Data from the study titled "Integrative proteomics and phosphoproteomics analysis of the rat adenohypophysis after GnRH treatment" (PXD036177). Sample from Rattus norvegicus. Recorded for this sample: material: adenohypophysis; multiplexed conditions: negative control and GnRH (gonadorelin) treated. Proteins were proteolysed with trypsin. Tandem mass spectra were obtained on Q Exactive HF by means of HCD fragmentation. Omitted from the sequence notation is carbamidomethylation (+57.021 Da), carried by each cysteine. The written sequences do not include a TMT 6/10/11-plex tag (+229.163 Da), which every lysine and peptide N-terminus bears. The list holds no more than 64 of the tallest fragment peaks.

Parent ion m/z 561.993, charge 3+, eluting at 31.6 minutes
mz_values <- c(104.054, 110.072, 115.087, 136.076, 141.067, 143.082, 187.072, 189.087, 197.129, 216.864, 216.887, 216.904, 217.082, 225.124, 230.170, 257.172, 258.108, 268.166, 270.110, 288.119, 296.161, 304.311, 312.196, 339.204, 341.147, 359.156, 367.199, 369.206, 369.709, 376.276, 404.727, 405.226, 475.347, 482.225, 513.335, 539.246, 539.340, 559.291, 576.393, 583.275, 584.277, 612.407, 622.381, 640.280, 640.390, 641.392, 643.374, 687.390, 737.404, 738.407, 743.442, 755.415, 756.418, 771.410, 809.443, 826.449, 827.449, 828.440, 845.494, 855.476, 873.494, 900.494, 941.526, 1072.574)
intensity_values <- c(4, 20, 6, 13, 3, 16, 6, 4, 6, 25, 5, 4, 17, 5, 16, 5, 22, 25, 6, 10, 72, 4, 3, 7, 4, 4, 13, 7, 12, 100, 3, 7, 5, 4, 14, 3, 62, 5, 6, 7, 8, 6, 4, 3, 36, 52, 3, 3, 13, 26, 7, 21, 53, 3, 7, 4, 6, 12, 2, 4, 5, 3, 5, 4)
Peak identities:
- y1, 376.28
- y2, 513.34
- y2(2+), 257.17
- y3, 612.41
- y4, 743.44
- b5, 771.41
- b6, 828.44
- b7, 941.53
- b8, 1072.57
- Imm-M, 104.05
- Imm-H, 110.07
- cleaved tag, 230.17
Top candidate: ENLGQGIMVHK
Chance of being right: 98%
Molecular formula: C68[13C]8H128N18[15N]2O20S | Bond coverage: 6 of 10 | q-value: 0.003 | Taxon: Rattus norvegicus